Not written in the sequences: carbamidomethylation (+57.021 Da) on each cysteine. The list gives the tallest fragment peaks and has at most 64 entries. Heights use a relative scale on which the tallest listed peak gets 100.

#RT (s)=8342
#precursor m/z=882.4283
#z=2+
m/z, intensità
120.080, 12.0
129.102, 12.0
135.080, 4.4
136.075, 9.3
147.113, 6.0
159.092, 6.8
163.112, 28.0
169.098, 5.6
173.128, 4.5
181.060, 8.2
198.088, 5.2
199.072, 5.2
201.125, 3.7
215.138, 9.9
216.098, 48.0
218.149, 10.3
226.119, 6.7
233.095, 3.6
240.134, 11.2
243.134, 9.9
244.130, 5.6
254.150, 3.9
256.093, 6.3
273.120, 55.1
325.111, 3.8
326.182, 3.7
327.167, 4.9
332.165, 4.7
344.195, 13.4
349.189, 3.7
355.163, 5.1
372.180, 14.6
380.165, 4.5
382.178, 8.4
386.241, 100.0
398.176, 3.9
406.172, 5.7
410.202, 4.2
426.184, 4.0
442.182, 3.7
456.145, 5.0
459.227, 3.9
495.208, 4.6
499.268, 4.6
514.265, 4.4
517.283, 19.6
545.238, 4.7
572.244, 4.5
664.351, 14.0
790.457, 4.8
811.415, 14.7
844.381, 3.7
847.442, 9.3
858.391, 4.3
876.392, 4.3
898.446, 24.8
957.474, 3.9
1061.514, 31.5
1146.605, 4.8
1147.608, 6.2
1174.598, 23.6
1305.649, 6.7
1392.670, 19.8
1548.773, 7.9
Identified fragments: 147.113 (y1 +K), 218.149 (y2 +A), 386.241 (y4 +PA), 517.283 (y5 +M), 664.351 (y6 +F), 811.415 (y7 +F), 898.446 (y8 +S), 1061.514 (y9 +Y), 1174.598 (y10 +L), 1305.649 (y11 +M), 1392.670 (y12 +S), 1548.773 (y14 +GV), 216.098 (b2 +SQ), 273.120 (b3 +G), 459.227 (b5 +VS), 129.102 (y1-H2O), 201.125 (y2-NH3), 198.088 (b2-H2O), 199.072 (b2-NH3), 256.093 (b3-NH3), 355.163 (b4-NH3), 572.244 (b6-H2O), 169.098 (int(PA)), 226.119 (int(GVS-H2O)), 240.134 (int(PAA)), 244.130 (int(GVS)), 332.165 (int(SML)), 382.178 (int(SFF)), 426.184 (int(FFM)), 545.238 (int(YSFF)), 120.080 (imm(F)), 136.075 (imm(Y))
Putative peptide: SQGVSMLYSFFMPAAK (confidence 0.99)
Precursor error: -0.1 ppm; Explained intensity: 71%; Bonds covered: 13 of 15; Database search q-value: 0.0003; From protein: Ubiquitin-like modifier-activating enzyme 1 (UBA1, P22314); Position in protein: 991-1006; Observed mass: 1762.842 Da; Cleavage: one end was not made by the enzyme

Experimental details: Derived from Homo sapiens. Protease used: trypsin. The measurements used Orbitrap Fusion as the mass spectrometer and HCD for fragmentation.